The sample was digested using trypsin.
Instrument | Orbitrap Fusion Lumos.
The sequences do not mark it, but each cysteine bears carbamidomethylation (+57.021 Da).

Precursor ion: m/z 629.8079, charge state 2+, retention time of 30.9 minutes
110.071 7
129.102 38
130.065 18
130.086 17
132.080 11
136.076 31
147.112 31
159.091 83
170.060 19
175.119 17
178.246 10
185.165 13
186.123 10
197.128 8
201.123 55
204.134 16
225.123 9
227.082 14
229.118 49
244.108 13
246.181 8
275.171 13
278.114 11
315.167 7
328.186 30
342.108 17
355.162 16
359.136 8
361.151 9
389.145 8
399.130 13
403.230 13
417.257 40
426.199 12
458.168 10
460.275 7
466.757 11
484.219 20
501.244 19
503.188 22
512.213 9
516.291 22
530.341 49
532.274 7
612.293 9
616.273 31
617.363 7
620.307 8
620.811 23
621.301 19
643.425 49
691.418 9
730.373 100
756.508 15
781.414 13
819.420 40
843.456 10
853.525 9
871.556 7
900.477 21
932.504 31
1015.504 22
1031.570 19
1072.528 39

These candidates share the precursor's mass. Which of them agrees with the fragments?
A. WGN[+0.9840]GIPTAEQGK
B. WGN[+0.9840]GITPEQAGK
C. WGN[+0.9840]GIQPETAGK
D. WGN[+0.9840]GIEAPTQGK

B
For the b and y ions, the match counts are 10 for A, 13 for B, 10 for C and 9 for D.

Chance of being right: 99%
Peak assignments: 730.373 y7; 159.091 imm. W; 1072.528 y11; 129.102 y1-H2O; 147.112 y1; 1015.504 y10; 900.477 y9; 342.108 b3-NH3; 130.086 y1-NH3; 355.162 PEQ internal; 204.134 y2; 244.108 b2; 399.130 b4-NH3; 275.171 y3; 403.230 y4; 426.199 PEQA internal; 186.123 y2-H2O; 843.456 y8; 612.293 y6-NH3; 512.213 b5-NH3; 359.136 b3; 532.274 y5; 315.167 y6^2+